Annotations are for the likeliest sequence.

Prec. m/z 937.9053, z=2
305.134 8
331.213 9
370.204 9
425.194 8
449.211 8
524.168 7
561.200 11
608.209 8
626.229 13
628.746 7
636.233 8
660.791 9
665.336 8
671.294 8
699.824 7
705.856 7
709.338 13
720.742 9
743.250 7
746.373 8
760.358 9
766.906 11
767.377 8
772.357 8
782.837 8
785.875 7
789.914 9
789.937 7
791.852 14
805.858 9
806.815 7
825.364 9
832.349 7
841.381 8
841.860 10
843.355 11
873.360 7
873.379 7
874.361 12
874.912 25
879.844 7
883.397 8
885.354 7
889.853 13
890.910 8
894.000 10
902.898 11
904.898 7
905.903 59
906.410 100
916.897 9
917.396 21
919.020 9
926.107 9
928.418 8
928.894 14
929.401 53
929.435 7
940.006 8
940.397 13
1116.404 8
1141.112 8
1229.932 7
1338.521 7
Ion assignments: y13²⁺ at 791.852 | y14²⁺ at 873.379 | b4 at 626.229 | y13-H2O²⁺ at 782.837 | y14-CH4SO²⁺ at 841.381 | b4-H2O at 608.209 | precursor-CH4SO²⁺ at 905.903 | precursor-H2O²⁺ at 928.894 | precursor-NH3²⁺ at 929.401 | precursor-CH4SO²⁺ iso1 at 906.410
Top candidate: EYWM[Oxidation]DSEGEM[Oxidation]KPGRK - tentative
Neutral mass: 1873.796 Da

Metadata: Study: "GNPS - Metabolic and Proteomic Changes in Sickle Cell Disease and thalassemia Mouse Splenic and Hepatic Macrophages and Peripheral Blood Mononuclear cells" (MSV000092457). Taxon: Mus musculus. Digest: trypsin. Spectrometer: timsTOF Pro 2.